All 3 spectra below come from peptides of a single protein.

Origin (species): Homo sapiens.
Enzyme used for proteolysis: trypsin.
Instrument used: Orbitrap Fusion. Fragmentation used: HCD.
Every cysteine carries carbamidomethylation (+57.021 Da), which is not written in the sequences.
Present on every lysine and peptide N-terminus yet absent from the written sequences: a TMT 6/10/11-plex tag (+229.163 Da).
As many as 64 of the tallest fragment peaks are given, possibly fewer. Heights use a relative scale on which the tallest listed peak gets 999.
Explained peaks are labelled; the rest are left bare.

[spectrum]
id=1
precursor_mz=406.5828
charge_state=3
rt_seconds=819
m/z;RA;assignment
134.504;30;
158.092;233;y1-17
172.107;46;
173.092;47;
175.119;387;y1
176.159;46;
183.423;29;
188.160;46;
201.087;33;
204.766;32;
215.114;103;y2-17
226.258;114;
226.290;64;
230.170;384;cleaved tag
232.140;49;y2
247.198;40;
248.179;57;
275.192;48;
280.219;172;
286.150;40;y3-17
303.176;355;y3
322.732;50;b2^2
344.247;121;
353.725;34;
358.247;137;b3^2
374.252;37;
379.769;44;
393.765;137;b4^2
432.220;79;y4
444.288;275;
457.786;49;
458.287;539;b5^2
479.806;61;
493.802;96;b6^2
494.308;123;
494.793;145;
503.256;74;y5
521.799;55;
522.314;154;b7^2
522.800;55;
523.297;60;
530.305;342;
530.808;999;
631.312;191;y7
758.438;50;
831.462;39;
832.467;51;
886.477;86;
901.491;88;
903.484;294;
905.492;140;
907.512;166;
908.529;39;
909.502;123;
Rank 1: KGAAEAGR (99%)

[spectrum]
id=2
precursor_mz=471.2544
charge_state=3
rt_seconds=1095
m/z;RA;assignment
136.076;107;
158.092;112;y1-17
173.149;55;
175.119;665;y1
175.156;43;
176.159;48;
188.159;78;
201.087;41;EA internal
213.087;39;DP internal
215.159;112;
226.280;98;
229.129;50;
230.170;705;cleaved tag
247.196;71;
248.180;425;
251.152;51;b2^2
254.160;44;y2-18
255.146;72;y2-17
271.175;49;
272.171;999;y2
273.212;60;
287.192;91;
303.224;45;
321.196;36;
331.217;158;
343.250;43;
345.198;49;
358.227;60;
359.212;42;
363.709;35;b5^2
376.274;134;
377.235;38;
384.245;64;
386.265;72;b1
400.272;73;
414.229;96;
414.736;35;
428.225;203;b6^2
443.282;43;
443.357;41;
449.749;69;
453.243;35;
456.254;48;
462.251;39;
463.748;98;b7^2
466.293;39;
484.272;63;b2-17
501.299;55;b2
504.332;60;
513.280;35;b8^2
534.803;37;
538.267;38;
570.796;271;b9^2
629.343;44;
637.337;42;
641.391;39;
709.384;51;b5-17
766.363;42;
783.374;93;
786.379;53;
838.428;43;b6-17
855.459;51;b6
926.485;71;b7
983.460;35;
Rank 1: RDPAGEAVDPR (99%)

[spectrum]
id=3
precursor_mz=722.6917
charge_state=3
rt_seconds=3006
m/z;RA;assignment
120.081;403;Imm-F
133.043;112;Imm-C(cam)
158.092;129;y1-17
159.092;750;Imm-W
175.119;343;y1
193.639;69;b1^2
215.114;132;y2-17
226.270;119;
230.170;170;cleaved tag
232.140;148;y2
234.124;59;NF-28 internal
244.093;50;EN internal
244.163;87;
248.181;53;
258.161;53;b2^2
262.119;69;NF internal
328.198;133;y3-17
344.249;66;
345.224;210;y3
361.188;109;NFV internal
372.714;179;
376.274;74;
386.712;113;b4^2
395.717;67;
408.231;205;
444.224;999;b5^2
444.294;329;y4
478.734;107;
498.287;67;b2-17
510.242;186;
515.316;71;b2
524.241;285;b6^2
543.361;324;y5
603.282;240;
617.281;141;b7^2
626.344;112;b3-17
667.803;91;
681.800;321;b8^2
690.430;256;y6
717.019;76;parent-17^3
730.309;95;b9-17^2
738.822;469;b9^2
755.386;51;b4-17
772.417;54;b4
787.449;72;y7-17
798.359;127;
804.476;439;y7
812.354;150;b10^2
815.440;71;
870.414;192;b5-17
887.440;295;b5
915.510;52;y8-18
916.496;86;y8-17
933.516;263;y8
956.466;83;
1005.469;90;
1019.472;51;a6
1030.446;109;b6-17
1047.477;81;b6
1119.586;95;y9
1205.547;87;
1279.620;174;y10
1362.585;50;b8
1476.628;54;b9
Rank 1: REQEDCWENFVVLGR (99%)

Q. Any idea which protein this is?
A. Zinc finger CCHC domain-containing protein 3 (ZCCHC3, Q9NUD5).

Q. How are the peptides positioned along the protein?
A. RDPAGEAVDPR (102-112), KGAAEAGR (115-122), REQEDCWENFVVLGR (233-247).

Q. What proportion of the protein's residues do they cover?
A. Coverage: 34 of 403 residues, 8%.